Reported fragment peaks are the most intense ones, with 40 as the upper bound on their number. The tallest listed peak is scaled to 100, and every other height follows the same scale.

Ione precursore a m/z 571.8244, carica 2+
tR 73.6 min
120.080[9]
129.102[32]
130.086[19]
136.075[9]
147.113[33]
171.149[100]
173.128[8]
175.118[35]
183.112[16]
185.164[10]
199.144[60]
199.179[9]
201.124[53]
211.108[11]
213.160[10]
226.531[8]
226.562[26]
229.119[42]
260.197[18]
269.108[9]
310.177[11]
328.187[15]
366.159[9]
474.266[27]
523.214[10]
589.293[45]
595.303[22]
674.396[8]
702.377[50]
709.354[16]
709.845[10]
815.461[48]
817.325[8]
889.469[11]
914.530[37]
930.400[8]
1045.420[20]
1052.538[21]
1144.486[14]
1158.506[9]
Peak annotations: int. VV-CO = 171.149 | y1 = 175.118 | int. VL-CO = 185.164 | int. VV = 199.144 | a2 = 201.124 | b2-H2O = 211.108 | int. VL = 213.160 | b2 = 229.119 | b3-H2O = 310.177 | b3 = 328.187 | y4 = 474.266 | y5 = 589.293 | y6 = 702.377 | y7 = 815.461 | y8 = 914.530
ID: EVVLIDIADR 99%
Chemical formula: C50H87N13O17
Calculated mass: 1141.6343 Da
Mass error: -0.0 ppm
Explained intensity: 61%
Bond coverage: 6 of 9
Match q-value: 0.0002
Observed mass: 1141.634 Da
Stretches of unproven order: E1-V2, I7-D9

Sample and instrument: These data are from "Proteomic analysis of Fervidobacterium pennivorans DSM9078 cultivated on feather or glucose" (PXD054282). This sample is of Fervidobacterium pennivorans DSM 9078 origin. Recorded for this sample: strain: DSM 9078; genome: CP003260. The peptides result from digestion with trypsin. Acquisition was done on Orbitrap Exploris 480.